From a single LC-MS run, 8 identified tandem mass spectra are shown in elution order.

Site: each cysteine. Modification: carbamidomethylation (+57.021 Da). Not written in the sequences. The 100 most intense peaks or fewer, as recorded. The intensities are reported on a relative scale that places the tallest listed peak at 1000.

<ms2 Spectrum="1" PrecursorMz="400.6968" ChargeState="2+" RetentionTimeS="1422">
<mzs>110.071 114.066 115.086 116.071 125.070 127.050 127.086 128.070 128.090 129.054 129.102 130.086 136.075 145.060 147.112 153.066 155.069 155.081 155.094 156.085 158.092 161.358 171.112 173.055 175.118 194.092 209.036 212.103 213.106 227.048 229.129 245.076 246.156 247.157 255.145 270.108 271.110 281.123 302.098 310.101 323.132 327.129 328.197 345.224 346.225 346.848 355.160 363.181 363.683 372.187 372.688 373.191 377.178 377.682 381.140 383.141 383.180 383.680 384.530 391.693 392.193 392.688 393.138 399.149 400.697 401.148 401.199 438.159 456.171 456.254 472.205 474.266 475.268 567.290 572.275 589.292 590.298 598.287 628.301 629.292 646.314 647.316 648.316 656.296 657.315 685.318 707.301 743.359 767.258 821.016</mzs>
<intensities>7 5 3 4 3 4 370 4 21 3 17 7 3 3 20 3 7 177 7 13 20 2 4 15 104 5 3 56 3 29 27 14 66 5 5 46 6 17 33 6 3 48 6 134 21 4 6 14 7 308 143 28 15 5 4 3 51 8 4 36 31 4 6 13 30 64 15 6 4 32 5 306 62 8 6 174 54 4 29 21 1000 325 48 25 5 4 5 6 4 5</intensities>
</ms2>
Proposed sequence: GPGDEVAR
Confidence in the match: 99%
Explained intensity: 90%; Cleavages seen: 7 of 7; Measured neutral mass: 799.379 Da
Peak annotations: a2 (127.086), a2 M+1 (128.090), int(GD-CO) (145.060), b2 (155.081), b2 M+1 (156.085), y1-NH3 (158.092), int(VA) (171.112), int(GD) (173.055), y1 (175.118), b3-H2O (194.092), b3 (212.103), b3 M+1 (213.106), y2-NH3 (229.129), int(DE) (245.076), y2 (246.156), y2 M+1 (247.157), int(PGD) (270.108), int(PGD) M+1 (271.110), int(GDE) (302.098), b4 (327.129), y3-NH3 (328.197), y3 (345.224), y3 M+1 (346.225), y7-H2O++ (363.181), y7-H2O++ M+1 (363.683), y7++ (372.187), y7++ M+1 (372.688), y7++ M+2 (373.191), prec-H2O++ (391.693), prec-H2O++ M+1 (392.193), int(PGDE) (399.149), prec++ (400.697), prec++ M+1 (401.199), b5-H2O (438.159), b5 (456.171), y4-H2O (456.254), y4 (474.266), y4 M+1 (475.268), y5 (589.292), y5 M+1 (590.298), y6-H2O (628.301), y6-NH3 (629.292), y6 (646.314), y6 M+1 (647.316), y6 M+2 (648.316), y7 (743.359)

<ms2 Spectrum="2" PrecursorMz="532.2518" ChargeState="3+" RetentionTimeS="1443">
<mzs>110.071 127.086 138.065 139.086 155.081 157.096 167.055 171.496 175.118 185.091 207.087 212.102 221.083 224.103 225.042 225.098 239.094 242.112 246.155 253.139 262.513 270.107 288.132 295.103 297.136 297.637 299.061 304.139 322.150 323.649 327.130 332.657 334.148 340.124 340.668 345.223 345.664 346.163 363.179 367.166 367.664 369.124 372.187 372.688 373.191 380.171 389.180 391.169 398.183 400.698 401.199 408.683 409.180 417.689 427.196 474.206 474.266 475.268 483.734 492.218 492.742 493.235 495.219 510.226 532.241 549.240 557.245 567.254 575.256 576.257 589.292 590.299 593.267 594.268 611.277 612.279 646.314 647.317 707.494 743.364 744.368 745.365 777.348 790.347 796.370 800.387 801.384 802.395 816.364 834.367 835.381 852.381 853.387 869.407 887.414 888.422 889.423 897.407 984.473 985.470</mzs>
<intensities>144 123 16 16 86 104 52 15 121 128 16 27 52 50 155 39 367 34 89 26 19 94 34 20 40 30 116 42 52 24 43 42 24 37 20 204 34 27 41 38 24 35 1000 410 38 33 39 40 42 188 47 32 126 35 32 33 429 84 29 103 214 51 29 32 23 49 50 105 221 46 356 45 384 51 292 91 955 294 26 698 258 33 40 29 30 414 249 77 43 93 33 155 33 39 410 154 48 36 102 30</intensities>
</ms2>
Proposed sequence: PSHSTTPSGPGDEVAR
Confidence in the match: 99%
Explained intensity: 82%; Cleavages seen: 14 of 15; Measured neutral mass: 1593.734 Da
Peak annotations: imm(H) (110.071), int(GP-CO) (127.086), int(GP) (155.081), a2 (157.096), y1 (175.118), b2 (185.091), int(SH-H2O) (207.087), int(GPG) (212.102), int(PSG-H2O) (224.103), int(SH) (225.098), int(PSG) (242.112), y2 (246.155), int(PGD) (270.107), b6-H2O++ (297.136), b6-H2O++ M+1 (297.637), b3-H2O (304.139), b3 (322.150), int(GPGD) (327.130), y3 (345.223), b7-H2O++ (345.664), b7-H2O++ M+1 (346.163), y7-H2O++ (363.179), y7++ (372.187), y7++ M+1 (372.688), y7++ M+2 (373.191), b8-H2O++ (389.180), b4-H2O (391.169), b8++ (398.183), y8++ (400.698), y8++ M+1 (401.199), b4 (409.180), b9-H2O++ (417.689), y4 (474.266), y4 M+1 (475.268), y10-H2O++ (483.734), b5-H2O (492.218), y10++ (492.742), b5 (510.226), y5 (589.292), y5 M+1 (590.299), b6-H2O (593.267), b6-H2O M+1 (594.268), b6 (611.277), b6 M+1 (612.279), y6 (646.314), y6 M+1 (647.317), y7 (743.364), y7 M+1 (744.368), b8-H2O (777.348), y8 (800.387), y8 M+1 (801.384), b9-H2O (834.367), b9 (852.381), b9 M+1 (853.387), y9-H2O (869.407), y9 (887.414), y9 M+1 (888.422), y9 M+2 (889.423), y10 (984.473), y10 M+1 (985.470)

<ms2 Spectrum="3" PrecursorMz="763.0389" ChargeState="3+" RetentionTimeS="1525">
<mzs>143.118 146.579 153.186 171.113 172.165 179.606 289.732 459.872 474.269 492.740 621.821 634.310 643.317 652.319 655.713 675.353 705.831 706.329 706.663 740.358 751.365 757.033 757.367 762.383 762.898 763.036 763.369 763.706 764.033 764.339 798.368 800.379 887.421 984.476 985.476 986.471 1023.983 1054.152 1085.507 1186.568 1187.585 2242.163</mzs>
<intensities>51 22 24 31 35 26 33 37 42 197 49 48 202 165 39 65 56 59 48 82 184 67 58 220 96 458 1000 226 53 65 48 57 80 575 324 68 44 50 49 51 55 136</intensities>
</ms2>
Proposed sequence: PTGSGRHPSHSTTPSGPGDEVAR
Confidence in the match: 90%
Explained intensity: 37%; Cleavages seen: 7 of 22; Measured neutral mass: 2286.095 Da
Peak annotations: a2 (171.113), y4 (474.269), y10++ (492.740), b13++ (652.319), y14++ (705.831), y14++ M+1 (706.329), y15-H2O++ (740.358), prec-H2O+++ (757.033), prec-H2O+++ M+1 (757.367), y8 (800.379), y9 (887.421), y10 (984.476), y10 M+1 (985.476), y10 M+2 (986.471), y11 (1085.507), y12 (1186.568)

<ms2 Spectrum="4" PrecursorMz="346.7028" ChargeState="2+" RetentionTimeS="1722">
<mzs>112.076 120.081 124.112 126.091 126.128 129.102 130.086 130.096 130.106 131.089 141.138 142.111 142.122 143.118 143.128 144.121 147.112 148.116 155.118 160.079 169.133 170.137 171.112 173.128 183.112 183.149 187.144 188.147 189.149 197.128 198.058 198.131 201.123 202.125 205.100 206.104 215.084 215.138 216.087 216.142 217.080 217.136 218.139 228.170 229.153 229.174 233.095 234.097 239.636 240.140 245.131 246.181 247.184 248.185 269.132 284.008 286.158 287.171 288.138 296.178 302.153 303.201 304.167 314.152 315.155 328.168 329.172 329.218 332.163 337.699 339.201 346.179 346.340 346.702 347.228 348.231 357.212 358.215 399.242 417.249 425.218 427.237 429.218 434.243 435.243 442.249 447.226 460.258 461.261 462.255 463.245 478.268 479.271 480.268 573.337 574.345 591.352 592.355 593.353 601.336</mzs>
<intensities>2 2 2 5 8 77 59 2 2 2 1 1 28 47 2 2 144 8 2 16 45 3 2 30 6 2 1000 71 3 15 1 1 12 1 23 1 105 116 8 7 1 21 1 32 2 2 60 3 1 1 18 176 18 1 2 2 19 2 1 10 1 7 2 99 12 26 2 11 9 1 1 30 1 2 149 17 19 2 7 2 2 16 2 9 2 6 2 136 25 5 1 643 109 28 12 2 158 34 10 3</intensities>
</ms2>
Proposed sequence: TLMTVK
Confidence in the match: 95%
Explained intensity: 87%; Cleavages seen: 4 of 5; Measured neutral mass: 691.391 Da
Peak annotations: y1-H2O (129.102), y1-NH3 (130.086), y1-H2O M+1 (130.106), y1-NH3 M+1 (131.089), y1 (147.112), y1 M+1 (148.116), int(TV-CO) (173.128), int(TV-H2O) (183.112), a2 (187.144), a2 M+1 (188.147), a2 M+2 (189.149), b2-H2O (197.128), b2-H2O M+1 (198.131), int(TV) (201.123), int(TV) M+1 (202.125), int(MT-CO) (205.100), int(MT-CO) M+1 (206.104), int(MT-H2O) (215.084), b2 (215.138), int(MT-H2O) M+1 (216.087), b2 M+1 (216.142), int(LM-CO) (217.136), int(LM-CO) M+1 (218.139), y2-H2O (228.170), y2-NH3 (229.153), y2-H2O M+1 (229.174), int(MT) (233.095), int(MT) M+1 (234.097), y4++ (239.636), int(LM) (245.131), y2 (246.181), y2 M+1 (247.184), y2 M+2 (248.185), y5-H2O++ (287.171), y5++ (296.178), int(MTV-H2O) (314.152), int(MTV-H2O) M+1 (315.155), b3-H2O (328.168), b3-H2O M+1 (329.172), y3-H2O (329.218), int(MTV) (332.163), prec-H2O++ (337.699), int(LMT) (346.179), prec++ (346.702), b4-H2O (429.218), b4 (447.226), y4-H2O (460.258), y4-H2O M+1 (461.261), y4 (478.268), y4 M+1 (479.271), y5-H2O (573.337), y5-H2O M+1 (574.345), y5 (591.352), y5 M+1 (592.355), y5 M+2 (593.353)

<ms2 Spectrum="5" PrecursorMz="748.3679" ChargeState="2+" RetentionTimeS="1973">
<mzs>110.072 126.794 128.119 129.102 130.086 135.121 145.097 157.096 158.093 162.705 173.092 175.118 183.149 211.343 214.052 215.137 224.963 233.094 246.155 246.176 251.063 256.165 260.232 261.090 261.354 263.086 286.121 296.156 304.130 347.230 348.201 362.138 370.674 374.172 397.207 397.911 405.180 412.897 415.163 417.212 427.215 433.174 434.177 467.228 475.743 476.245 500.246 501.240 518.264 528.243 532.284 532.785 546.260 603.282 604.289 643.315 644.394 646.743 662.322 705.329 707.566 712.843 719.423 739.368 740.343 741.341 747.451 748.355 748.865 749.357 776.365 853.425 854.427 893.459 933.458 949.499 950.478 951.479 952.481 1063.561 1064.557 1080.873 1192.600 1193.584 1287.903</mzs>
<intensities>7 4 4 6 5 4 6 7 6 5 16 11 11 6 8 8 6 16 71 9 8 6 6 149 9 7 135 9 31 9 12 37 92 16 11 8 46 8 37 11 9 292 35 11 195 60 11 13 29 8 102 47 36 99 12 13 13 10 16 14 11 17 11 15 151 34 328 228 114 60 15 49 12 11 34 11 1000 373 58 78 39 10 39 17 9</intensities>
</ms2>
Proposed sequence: ATMEIPIHGNGEAR
Confidence in the match: 99%
Explained intensity: 77%; Cleavages seen: 11 of 13; Measured neutral mass: 1494.721 Da
Peak annotations: imm(H) (110.072), a2 (145.097), y1-NH3 (158.093), b2 (173.092), y1 (175.118), int(TM) (233.094), y2 (246.155), int(ME) (261.090), b3-H2O (286.121), b3 (304.130), int(PIH) (348.201), int(TME) (362.138), y7++ (370.674), int(MEI) (374.172), a4 (405.180), b4-H2O (415.163), y8++ (427.215), b4 (433.174), b4 M+1 (434.177), y9-NH3++ (467.228), b9++ (475.743), b9++ M+1 (476.245), a5 (518.264), b5-H2O (528.243), y10++ (532.284), y10++ M+1 (532.785), b5 (546.260), y6 (603.282), y6 M+1 (604.289), b6 (643.315), y12++ (662.322), y13++ (712.843), prec-H2O++ (739.368), y7 (740.343), y7 M+1 (741.341), y8 (853.425), y8 M+1 (854.427), b8 (893.459), y9-NH3 (933.458), b9 (950.478), b9 M+1 (951.479), b9 M+2 (952.481), y10 (1063.561), y10 M+1 (1064.557), y11 (1192.600)

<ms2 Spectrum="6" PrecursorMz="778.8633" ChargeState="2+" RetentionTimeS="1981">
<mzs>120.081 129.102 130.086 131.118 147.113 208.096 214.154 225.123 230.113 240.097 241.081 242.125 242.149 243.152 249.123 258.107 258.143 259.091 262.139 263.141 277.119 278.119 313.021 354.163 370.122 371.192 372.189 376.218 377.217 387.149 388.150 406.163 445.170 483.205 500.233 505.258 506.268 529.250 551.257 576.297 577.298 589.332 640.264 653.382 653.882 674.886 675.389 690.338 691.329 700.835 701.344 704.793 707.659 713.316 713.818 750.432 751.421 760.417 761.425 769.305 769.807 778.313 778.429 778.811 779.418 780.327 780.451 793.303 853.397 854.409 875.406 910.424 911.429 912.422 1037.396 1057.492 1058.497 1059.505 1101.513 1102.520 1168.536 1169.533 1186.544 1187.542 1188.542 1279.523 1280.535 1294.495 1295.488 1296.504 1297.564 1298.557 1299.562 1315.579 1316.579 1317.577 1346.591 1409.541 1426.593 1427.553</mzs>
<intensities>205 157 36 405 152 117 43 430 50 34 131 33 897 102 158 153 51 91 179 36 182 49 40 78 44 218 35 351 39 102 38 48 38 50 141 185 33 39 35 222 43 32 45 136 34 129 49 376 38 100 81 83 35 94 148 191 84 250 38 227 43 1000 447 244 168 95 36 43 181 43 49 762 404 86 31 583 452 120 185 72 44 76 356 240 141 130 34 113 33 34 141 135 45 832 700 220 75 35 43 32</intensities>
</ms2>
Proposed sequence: LQEEFGYNAETQK
Confidence in the match: 99%
Explained intensity: 64%; Cleavages seen: 10 of 12; Measured neutral mass: 1555.712 Da
Peak annotations: imm(F) (120.081), y1-H2O (129.102), y1-NH3 (130.086), y1 (147.113), a2 (214.154), b2-NH3 (225.123), int(TQ) (230.113), int(QE-H2O) (240.097), int(EE-H2O) (241.081), b2 (242.149), b2 M+1 (243.152), int(EF-CO) (249.123), int(QE) (258.107), y2-NH3 (258.143), int(EE) (259.091), int(EF) (277.119), b3-NH3 (354.163), b3 (371.192), y3 (376.218), int(QEE) (387.149), int(EEF-H2O) (388.150), int(EEF) (406.163), b4-NH3 (483.205), b4 (500.233), y4 (505.258), y9++ (529.250), y5 (576.297), y5 M+1 (577.298), y6 (690.338), y12-H2O++ (713.316), y12-H2O++ M+1 (713.818), y7 (853.397), y8 (910.424), y8 M+1 (911.429), y9 (1057.492), y9 M+1 (1058.497), y9 M+2 (1059.505), y10 (1186.544), y10 M+1 (1187.542), y10 M+2 (1188.542), y11-H2O (1297.564), y11-H2O M+1 (1298.557), y11-H2O M+2 (1299.562), y11 (1315.579), y11 M+1 (1316.579), y11 M+2 (1317.577)

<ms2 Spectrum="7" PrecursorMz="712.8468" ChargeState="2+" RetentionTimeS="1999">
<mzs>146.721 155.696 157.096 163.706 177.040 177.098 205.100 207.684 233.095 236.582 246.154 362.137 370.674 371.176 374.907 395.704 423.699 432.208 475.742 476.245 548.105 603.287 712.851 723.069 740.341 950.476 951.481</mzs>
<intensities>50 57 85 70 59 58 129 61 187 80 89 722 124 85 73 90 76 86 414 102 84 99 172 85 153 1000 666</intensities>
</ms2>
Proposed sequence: TMEIPIHGNGEAR
Confidence in the match: 99%
Explained intensity: 80%; Cleavages seen: 6 of 12; Measured neutral mass: 1423.679 Da
Peak annotations: a2 (205.100), b2 (233.095), y2 (246.154), b3 (362.137), y7++ (370.674), y7++ M+1 (371.176), y9++ (475.742), y9++ M+1 (476.245), y6 (603.287), prec++ (712.851), y7 (740.341), y9 (950.476), y9 M+1 (951.481)

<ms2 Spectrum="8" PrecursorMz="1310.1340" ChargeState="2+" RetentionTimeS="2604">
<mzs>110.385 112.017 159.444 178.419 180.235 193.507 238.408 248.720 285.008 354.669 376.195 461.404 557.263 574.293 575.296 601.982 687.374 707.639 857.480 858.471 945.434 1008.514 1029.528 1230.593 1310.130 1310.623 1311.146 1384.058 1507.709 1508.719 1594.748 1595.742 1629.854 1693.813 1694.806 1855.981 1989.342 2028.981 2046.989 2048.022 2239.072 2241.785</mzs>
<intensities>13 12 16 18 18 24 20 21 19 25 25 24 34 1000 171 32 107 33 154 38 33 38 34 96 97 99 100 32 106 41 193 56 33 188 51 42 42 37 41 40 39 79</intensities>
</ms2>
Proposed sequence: GPNLNETSIVSGGYGGSGDGLIPTGSGR
Confidence in the match: 90%
Explained intensity: 74%; Cleavages seen: 9 of 27; Measured neutral mass: 2618.253 Da
Peak annotations: y4 (376.195), y6-NH3 (557.263), y6 (574.293), y6 M+1 (575.296), y7 (687.374), y9 (857.480), y11 (1029.528), y14 (1230.593), prec++ (1310.130), prec++ M+1 (1310.623), y17 (1507.709), y17 M+1 (1508.719), y18 (1594.748), y18 M+1 (1595.742), y19 (1693.813), y19 M+1 (1694.806)

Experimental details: The sample was prepared from Homo sapiens. Precursors were fragmented using HCD.